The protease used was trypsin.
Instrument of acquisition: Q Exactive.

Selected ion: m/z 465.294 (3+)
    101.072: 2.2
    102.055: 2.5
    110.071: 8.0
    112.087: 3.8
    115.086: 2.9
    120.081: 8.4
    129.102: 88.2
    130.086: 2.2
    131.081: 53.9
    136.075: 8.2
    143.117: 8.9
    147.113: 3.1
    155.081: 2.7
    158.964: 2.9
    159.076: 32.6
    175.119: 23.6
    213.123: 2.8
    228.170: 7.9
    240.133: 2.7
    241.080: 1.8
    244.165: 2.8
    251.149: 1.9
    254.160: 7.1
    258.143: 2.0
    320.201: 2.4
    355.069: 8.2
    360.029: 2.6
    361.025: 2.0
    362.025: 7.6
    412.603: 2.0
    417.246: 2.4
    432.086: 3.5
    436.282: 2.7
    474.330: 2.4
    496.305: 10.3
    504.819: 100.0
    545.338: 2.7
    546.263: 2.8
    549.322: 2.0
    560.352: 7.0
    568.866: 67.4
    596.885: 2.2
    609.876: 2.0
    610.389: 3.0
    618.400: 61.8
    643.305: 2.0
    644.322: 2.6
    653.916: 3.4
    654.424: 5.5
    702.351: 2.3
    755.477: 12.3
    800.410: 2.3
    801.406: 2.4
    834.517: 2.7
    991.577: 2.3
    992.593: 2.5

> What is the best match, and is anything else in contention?
SAVKPRPLKLER, 99%

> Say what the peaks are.
102.055 (E immonium), 112.087 (R-NH3 immonium), 131.081 (a2), 159.076 (b2), 175.119 (y1), 228.170 (int(VK)), 240.133 (b3-H2O), 254.160 (int(PR)), 258.143 (b3), 320.201 (b6^2), 412.603 (y10^3), 417.246 (y3), 436.282 (y11^3), 496.305 (y8-NH3^2), 504.819 (y8^2), 545.338 (y4), 560.352 (y9-NH3^2), 568.866 (y9^2), 618.400 (y10^2), 653.916 (y11^2), 755.477 (y6)